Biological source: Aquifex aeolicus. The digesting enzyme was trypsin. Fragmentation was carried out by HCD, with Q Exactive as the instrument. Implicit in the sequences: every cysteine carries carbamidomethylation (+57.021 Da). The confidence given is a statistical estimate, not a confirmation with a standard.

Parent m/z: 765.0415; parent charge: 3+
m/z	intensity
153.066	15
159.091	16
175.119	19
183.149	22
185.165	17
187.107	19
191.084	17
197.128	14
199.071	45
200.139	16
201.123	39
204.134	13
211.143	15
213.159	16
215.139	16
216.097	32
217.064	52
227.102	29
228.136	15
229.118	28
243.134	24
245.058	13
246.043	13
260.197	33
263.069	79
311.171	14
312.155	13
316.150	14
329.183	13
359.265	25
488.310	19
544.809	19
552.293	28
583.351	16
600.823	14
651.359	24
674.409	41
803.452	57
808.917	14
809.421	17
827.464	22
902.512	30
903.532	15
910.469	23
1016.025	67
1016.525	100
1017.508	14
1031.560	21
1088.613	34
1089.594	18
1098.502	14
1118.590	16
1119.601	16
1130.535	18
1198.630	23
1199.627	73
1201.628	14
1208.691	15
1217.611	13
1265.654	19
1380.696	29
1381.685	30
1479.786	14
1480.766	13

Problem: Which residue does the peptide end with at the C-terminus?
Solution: It is lysine (K).

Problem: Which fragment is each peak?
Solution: y2 = 260.197 | y3 = 359.265 | y4 = 488.310 | y6 = 674.409 | y7 = 803.452 | y8 = 902.512 | y9 = 1031.560 | y10 = 1118.590 | y11 = 1265.654 | y12 = 1380.696 | y14 2+ = 808.917 | y18 2+ = 1016.025 | b2 = 263.069 | b2-CH4SO = 199.071 | b2-H2O = 245.058 | int(SEV) = 316.150 | int(PGIFH) = 552.293 | int(PGIFHV) = 651.359 | y14 2+ isotope = 809.421 | y18 2+ isotope = 1016.525 | y10 isotope = 1119.601

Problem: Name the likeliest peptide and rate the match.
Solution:
1. M[+15.9949]DPGIFHVDFSEVESVEVIK (very strong)

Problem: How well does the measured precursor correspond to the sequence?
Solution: The error is +1.9 ppm, given a calculated m/z of 765.0401.

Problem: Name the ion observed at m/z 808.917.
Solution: At m/z 808.917: y14 2+, corresponding to the last 14 residues (HVDFSEVESVEVIK), charge 2+.

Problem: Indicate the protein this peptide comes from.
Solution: Outer membrane protein c (oprC, O66812), residues 96 to 115.